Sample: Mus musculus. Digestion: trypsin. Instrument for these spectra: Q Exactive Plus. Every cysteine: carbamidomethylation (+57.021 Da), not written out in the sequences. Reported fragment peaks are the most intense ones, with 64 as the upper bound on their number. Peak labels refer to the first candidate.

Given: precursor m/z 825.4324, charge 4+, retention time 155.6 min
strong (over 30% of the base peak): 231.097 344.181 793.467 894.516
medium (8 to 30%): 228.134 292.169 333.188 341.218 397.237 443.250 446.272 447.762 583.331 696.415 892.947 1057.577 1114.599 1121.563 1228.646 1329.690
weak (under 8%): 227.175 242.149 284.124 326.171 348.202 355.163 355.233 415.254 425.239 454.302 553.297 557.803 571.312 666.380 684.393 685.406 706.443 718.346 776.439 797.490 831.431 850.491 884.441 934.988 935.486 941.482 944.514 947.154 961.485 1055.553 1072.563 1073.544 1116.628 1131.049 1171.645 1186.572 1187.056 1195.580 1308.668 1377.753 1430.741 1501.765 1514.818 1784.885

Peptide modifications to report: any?
None to report.

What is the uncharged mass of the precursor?
3297.700 Da, found by subtracting 1.00728 from the m/z and multiplying the difference by 4.

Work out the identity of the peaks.
y3 +SAR = 333.188 | y4 +I = 446.272 | y5 +H = 583.331 | y5 2+ = 292.169 | y6 +L = 696.415 | y7 +P = 793.467 | y7 2+ = 397.237 | y8 +T = 894.516 | y8 2+ = 447.762 | y9 +Y = 1057.577 | y10 +G = 1114.599 | y10 2+ = 557.803 | y11 +N = 1228.646 | y12 +T = 1329.690 | y13 +T = 1430.741 | y14 +A = 1501.765 | y17 +PDA = 1784.885 | y17 2+ = 892.947 | y18 2+ +H = 961.485 | y21 2+ +HMA = 1131.049 | b2 +TE = 231.097 | b3 +I = 344.181 | b4 +V = 443.250 | b5 +Q = 571.312 | b6 +L = 684.393 | b12 = 1377.753 | b13 +H = 1514.818 | b17 2+ = 934.988 | b21 2+ = 1121.563 | y7-NH3 = 776.439 | y17-NH3 2+ = 884.441 | y22-NH3 2+ = 1186.572 | b3-H2O = 326.171 | b4-H2O = 425.239 | b5-H2O = 553.297 | b6-H2O = 666.380 | a4 = 415.254 | internal-LL = 227.175 | internal-VQ = 228.134 | internal-QL = 242.149 | internal-PDA = 284.124 | internal-IVQ = 341.218 | internal-PLH = 348.202 | internal-PDAA = 355.163 | internal-QLL = 355.233 | internal-IVQL = 454.302 | b17 2+ M+1 = 935.486

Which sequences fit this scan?
TEIVQLLLQHMAHPDAATTNGYTPLHISAR
Confidence in the match: very strong
Close rivals: n/a

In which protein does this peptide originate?
Ankyrin-2 (Ank2, Q8C8R3), residues 510 to 539.